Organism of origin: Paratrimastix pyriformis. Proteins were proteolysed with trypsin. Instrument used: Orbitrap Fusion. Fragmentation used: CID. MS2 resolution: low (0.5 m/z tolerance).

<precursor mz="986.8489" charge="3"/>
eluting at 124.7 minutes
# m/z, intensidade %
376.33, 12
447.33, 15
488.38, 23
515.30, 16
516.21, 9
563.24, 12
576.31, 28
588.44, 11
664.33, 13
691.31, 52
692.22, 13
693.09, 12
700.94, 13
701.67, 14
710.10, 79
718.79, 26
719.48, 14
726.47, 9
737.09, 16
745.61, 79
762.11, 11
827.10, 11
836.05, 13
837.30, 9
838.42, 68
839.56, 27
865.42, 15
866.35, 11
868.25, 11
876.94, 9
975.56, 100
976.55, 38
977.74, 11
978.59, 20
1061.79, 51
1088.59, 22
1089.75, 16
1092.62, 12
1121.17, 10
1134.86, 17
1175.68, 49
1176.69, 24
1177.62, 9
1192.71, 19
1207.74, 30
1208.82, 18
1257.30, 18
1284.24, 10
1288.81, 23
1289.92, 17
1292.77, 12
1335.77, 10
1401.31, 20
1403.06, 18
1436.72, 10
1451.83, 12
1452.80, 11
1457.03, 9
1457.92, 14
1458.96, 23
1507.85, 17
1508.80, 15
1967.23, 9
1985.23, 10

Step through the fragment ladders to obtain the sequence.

Precursor neutral mass is 2957.525 Da (m/z 986.8489, charge state 3+).

Beginning at water plus a proton (19.018), read the y ions from the C-terminus:
y1 376.33: +357.31 = K(+229.16)
y2 447.33: +71.00 = A
y3 576.31: +128.98 = E
y4 691.31: +115.00 = D
y5 838.42: +147.11 = F
y6 975.56: +137.14 = H
y7 1088.59: +113.03 = L/I
y8 1175.68: +87.09 = S
y9 1288.81: +113.13 = L/I
y10 1451.83: +163.02 = Y
From the final y ion to the whole peptide (MH+): 1506.70 = a gap that this step does not resolve

Reading from the N-terminal end, the b series starts at a proton (1.007):
b ion 563.24: +562.23 = a gap consistent with F + W, or M(+15.99) + W, after taking off the terminal +229.16
b ion 664.33: +101.09 = T
b ion 865.42: +201.09 = a gap consistent with N + S
b ion 978.59: +113.17 = L/I
b ion 1092.62: +114.03 = N
b ion 1207.74: +115.12 = D
b ion 1335.77: +128.03 = Q
b ion 1436.72: +100.95 = T
b ion 1507.85: +71.13 = A

Putting the steps together: <562.23>T<201.09>LNDQTAYLSLHFDEAK[TMT6plex]. This is not a full sequence. L stands for leucine or isoleucine, which have the same mass.

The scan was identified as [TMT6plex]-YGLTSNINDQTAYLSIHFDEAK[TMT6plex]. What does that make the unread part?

562.23: [TMT6plex]-YGL, 562.332 by calculation
201.09: SN, 201.075 by calculation
Whole peptide: calculated 2957.518 Da, measured 2957.525.

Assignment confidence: high
Marked peaks:
376.33  y1+
447.33  y2+
488.38  y6++
563.24  b3+
576.31  y3+
588.44  y8++
664.33  b4+
691.31  y4+
692.22  y4+ isotope
710.10  b11-H2O++
718.79  b11++
726.47  y10++
737.09  y17+++
745.61  b12-H2O++
762.11  y11++
827.10  b13-H2O++
836.05  b13++
837.30  y20+++
838.42  y5+
839.56  y5+ isotope
865.42  b6+
876.94  y13++
975.56  y6+
976.55  y6+ isotope
978.59  b7+
1088.59  y7+
1089.75  y7+ isotope
1092.62  b8+
1134.86  b18++
1175.68  y8+
1176.69  y8+ isotope
1207.74  b9+
1208.82  b9+ isotope
1288.81  y9+
1289.92  y9+ isotope
1335.77  b10+
1436.72  b11+
1451.83  y10+
1452.80  y10+ isotope
1507.85  b12+
1508.80  b12+ isotope